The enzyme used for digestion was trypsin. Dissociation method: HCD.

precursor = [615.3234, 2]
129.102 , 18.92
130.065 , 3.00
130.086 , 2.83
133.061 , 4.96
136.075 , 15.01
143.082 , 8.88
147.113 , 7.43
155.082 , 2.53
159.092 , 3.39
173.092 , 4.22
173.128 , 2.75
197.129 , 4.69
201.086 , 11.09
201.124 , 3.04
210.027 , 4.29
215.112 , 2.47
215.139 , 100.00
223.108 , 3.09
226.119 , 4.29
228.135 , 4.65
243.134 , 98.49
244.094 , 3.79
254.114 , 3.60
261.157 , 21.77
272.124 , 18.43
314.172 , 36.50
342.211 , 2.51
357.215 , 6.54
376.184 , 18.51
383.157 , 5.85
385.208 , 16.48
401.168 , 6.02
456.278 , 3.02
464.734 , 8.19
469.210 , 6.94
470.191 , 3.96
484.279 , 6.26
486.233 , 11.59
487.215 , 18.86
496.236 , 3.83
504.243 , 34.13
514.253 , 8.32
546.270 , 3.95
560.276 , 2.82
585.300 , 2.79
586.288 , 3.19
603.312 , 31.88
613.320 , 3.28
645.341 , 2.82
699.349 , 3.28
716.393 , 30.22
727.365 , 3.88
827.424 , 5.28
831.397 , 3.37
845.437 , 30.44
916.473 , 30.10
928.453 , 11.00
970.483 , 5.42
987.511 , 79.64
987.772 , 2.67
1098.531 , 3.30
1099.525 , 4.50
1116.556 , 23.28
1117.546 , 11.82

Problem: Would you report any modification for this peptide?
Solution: The answer is no.

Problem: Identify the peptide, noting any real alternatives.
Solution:
1) IEAAELVQDNK	0.99

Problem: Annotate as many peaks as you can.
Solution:
129.102: y1-18
130.086: y1-17
143.082: int AA
147.113: y1
173.092: int EA-28
201.086: int EA
215.139: a2
228.135: int VQ
243.134: b2
244.094: int QD
254.114: int EAA-18
261.157: y2
272.124: int EAA
314.172: b3
357.215: a4
376.184: y3
385.208: b4
401.168: int EAAE
486.233: y4-18
487.215: y4-17
496.236: b5-18
504.243: y4
514.253: b5
585.300: y5-18
586.288: y5-17
603.312: y5
716.393: y6
827.424: y7-18
845.437: y7
916.473: y8
970.483: y9-17
987.511: y9
1099.525: y10-17
1116.556: y10

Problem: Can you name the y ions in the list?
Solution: y1, y2, y3, y4, y5, y6, y7, y8, y9 and y10.

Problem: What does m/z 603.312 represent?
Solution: The peak at m/z 603.312 belongs to y5, i.e. the last 5 residues (VQDNK), charge 1+.

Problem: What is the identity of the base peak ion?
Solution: Assignment for m/z 215.139: a2, i.e. the first 2 residues (IE), charge 1+, minus CO.

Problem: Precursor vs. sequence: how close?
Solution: The m/z should be 615.3222 in theory, so the error is +1.9 ppm.